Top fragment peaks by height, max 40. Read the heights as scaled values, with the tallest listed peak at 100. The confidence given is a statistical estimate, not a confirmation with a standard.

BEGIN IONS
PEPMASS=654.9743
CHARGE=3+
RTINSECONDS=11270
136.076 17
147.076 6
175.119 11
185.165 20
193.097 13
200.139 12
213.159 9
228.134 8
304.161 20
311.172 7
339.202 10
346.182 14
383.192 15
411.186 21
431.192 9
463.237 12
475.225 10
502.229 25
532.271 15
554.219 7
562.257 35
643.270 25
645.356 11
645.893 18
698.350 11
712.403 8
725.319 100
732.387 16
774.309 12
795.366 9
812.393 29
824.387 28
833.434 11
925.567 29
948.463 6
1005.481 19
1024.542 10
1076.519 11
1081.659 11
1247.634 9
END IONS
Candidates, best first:
#1 (cam)-YSTYAMLAGDTSILDER (prob. 0.70)
Labelled peaks: 175.12: y1, 304.16: y2, 532.27: y4, 645.36: y5, 732.39: y6, 833.43: y7, 948.46: y8, 1005.48: y9, 1076.52: y10, 643.27: b5, 774.31: b6, 554.22: b4-H2O, 193.10: a1, 136.08: imm Y

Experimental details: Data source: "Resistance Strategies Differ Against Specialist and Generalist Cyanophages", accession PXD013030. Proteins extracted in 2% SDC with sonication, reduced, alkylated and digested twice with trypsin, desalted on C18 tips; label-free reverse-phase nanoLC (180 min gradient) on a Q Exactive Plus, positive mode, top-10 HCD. Recorded for this sample: organism: Synechococcus; treatment: uninfected. The protein sample was treated with trypsin for digestion. How were the ions fragmented? By HCD.